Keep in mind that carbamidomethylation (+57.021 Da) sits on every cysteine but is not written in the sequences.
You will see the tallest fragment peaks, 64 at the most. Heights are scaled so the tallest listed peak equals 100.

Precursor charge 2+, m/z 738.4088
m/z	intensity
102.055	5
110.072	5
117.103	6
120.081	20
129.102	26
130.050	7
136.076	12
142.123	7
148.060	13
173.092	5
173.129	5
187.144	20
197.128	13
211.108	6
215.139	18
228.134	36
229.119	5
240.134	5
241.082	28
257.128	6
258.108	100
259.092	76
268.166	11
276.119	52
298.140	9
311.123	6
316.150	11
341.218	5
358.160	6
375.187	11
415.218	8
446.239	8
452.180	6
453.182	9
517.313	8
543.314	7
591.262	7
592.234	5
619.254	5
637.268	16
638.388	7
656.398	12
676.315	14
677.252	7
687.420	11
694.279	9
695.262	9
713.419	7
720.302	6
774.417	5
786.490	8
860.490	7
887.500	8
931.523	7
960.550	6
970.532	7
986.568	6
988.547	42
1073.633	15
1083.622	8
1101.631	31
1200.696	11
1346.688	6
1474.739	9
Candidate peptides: {"LTAEKLGFAGLVQE": "99%"}
Formula: C67H110N16O21
Theoretical neutral mass: 1474.8031 Da
Cleavages seen: 11 of 13
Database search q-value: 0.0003
From protein: T-complex protein 1 subunit epsilon (CCT5, P48643)
Protein positions: 348-361
Neutral mass: 1474.803 Da
Residues whose order the peaks leave open: L1-T2, A3-E4
Peak labels:
- E immonium, 102.055
- F immonium, 120.081
- y1-H2O, 130.050
- y1, 148.060
- int. TA, 173.092
- a2, 187.144
- b2-H2O, 197.128
- b2, 215.139
- int. VQ, 228.134
- y2-H2O, 258.108
- y2-NH3, 259.092
- b3-H2O, 268.166
- y2, 276.119
- int. LVQ, 341.218
- y3-NH3, 358.160
- y3, 375.187
- b4, 415.218
- b5, 543.314
- b6-H2O, 638.388
- b6, 656.398
- b7, 713.419
- b8, 860.490
- b9, 931.523
- a10, 960.550
- b10-H2O, 970.532
- b10, 988.547
- a11, 1073.633
- b11-H2O, 1083.622
- b11, 1101.631
- b12, 1200.696

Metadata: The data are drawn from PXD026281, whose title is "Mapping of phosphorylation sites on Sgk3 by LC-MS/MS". Species: Homo sapiens. Sample conditions: strain: HEK 293T cells (expression host); material: purified recombinant Sgk3 protein; extract: GluC digest. Enzyme: Glu-C. MS instrument: Q Exactive. Note that fragments of known charge are reported as if singly charged.